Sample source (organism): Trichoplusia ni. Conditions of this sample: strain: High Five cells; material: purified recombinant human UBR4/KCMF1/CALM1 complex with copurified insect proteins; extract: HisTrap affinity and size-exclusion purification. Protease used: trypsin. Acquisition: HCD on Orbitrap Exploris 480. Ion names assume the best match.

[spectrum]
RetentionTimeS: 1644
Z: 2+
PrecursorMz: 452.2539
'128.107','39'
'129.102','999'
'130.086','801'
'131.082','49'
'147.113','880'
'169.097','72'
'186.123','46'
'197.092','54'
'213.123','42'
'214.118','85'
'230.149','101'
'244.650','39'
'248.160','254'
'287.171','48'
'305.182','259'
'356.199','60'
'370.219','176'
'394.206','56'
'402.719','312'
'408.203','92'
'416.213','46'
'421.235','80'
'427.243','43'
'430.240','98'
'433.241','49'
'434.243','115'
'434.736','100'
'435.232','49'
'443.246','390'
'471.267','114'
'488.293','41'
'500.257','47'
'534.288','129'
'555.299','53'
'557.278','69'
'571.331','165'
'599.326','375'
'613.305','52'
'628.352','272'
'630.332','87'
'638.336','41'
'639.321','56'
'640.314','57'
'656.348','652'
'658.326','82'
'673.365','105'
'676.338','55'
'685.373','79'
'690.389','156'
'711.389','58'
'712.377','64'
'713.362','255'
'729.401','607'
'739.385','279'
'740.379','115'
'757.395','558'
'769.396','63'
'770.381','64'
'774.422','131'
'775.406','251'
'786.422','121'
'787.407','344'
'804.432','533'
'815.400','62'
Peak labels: y1 +K (147.11), y2 +T (248.16), y3 +G (305.18), y4 +Q (433.24), y5 +T (534.29), y6 +R (690.39), y7 +N (804.43), y7 2+ (402.72), b2 +VN (214.12), b3 +R (370.22), b4 +T (471.27), b5 +Q (599.33), b6 +G (656.35), b7 +T (757.40), y1-H2O (129.10), y1-NH3 (130.09), y2-H2O (230.15), y3-H2O (287.17), y4-NH3 (416.21), y6-NH3 (673.37), y7-H2O (786.42), y7-NH3 (787.41), y7-NH3 2+ (394.21), b2-NH3 (197.09), b6-H2O (638.34), b6-NH3 (639.32), b7-H2O (739.39), a2 (186.12), a5 (571.33), a6 (628.35), a7 (729.40), parent-H2O 2+ (443.25), int NRTQ (500.26)
Assignment: VNRTQGTK (firm, 99%)
Mods: none
Formula: C36H66N14O13
Precursor mass error: -0.1 ppm
Explained intensity: 78%
Bond coverage: 7 of 7
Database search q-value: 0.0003
Source protein: Small ribosomal subunit protein eS1 (LOC113498677, A0A7E5W2S7)
Protein positions: 49-56
Species: Trichoplusia ni
Precursor neutral mass: 902.493 Da
Specificity: one end was not made by the enzyme
Order taken from the database: none